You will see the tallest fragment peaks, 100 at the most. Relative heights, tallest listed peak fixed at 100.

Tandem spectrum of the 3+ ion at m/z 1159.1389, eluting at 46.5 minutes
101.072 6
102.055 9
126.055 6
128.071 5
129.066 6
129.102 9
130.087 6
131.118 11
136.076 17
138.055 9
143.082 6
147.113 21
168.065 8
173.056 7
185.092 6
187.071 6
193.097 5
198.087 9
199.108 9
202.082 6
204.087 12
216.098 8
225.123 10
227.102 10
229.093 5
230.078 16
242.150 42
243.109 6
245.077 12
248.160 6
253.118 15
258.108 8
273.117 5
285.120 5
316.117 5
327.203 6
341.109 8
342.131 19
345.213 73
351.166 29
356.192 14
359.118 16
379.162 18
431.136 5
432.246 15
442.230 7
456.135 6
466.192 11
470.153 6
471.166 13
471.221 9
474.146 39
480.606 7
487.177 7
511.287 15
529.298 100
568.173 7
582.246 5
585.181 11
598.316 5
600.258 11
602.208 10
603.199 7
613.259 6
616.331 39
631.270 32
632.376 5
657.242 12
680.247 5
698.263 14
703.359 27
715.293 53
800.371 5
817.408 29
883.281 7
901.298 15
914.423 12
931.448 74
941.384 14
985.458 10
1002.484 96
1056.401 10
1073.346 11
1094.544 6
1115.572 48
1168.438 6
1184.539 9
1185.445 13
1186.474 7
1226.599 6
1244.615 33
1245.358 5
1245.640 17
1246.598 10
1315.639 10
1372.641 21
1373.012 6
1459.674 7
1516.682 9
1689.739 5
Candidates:
1. IQNDEDPEDEGEEDGDGDGSGAELANNSSPSPTK, very strong
Calculated monoisotopic mass: 3474.3939 Da; Mass error: +0.3 ppm; Protein match: Chromosomal protein D1 (D1, P22058); Position in protein: 61-94; Precursor neutral mass: 3474.395 Da
Assignments: 101.072: immonium Q, 102.055: immonium E, 129.066: internal GA, 129.102: y(1)-H2O, 130.087: y(1)-NH3, 147.113: y(1), 173.056: internal DG, 185.092: internal SP, 187.071: internal EG, 198.087: internal SGA-H2O, 199.108: internal PT, 202.082: internal NS, 216.098: internal SGA, 225.123: b(2)-NH3, 227.102: internal PE, 229.093: internal NN, 230.078: internal ND, 242.150: b(2), 243.109: internal QN, 245.077: internal DE, 248.160: y(2), 258.108: internal GAE, 273.117: internal GSGA, 327.203: y(3)-H2O, 341.109: internal NDE-H2O, 342.131: internal EDP, 345.213: y(3), 356.192: b(3), 359.118: internal NDE, 432.246: y(4), 471.221: b(4), 474.146: internal NDED, 487.177: internal QNDE, 511.287: y(5)-H2O, 529.298: y(5), 582.246: b(5)-H2O, 598.316: y(6)-H2O, 600.258: b(5), 616.331: y(6), 698.263: b(6)-NH3, 703.359: y(7), 715.293: b(6), 800.371: y(8)-NH3, 817.408: y(8), 914.423: y(9)-NH3, 931.448: y(9), 941.384: b(8), 985.458: y(10)-NH3, 1002.484: y(10), 1056.401: b(9), 1115.572: y(11), 1168.438: b(10)-NH3, 1185.445: b(10), 1226.599: y(12)-H2O, 1244.615: y(12), 1315.639: y(13)

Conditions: The material is from Drosophila melanogaster. The digest was prepared with trypsin. Setup: Q Exactive, HCD.